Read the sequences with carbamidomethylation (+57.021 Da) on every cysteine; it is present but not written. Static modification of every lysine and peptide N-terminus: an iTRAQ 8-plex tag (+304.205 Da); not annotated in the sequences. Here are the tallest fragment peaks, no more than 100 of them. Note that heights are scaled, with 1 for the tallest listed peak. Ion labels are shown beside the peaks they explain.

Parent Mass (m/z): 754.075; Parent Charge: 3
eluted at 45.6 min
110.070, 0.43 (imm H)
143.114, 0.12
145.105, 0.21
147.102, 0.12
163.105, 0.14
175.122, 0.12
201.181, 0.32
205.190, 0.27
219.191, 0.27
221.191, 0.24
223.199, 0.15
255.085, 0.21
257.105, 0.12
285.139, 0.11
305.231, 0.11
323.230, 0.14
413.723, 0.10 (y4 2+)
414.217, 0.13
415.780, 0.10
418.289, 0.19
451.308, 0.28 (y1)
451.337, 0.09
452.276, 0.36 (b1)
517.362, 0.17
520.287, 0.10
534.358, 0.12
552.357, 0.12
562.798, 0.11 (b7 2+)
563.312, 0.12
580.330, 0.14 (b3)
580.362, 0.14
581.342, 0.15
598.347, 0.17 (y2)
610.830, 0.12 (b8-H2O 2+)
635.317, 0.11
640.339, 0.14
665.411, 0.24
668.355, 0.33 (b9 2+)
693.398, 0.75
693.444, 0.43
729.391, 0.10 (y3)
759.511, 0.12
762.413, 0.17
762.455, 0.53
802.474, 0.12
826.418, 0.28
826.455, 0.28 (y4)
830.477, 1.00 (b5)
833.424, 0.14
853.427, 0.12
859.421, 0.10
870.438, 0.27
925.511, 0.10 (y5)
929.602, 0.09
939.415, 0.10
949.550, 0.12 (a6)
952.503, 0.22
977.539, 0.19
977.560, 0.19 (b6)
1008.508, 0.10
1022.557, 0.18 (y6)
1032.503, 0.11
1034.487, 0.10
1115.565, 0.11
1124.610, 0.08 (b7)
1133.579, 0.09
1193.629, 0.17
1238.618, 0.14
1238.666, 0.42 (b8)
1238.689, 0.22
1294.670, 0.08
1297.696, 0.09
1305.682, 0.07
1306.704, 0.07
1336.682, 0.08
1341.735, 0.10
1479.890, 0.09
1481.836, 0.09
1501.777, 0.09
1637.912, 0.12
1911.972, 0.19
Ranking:
- FAGLHFFNPVPMM[Oxidation]K (prob. 0.95)
Intensity explained: 30%
Bond coverage: 11 of 13
Species: Felis catus
Residues the ladder does not order: A2-G3, L4-H5

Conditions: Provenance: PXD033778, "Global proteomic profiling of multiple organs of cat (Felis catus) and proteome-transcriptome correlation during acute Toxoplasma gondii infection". The specimen is from Felis catus. The protein sample was treated with trypsin for digestion. The mass spectrometer was TripleTOF 5600.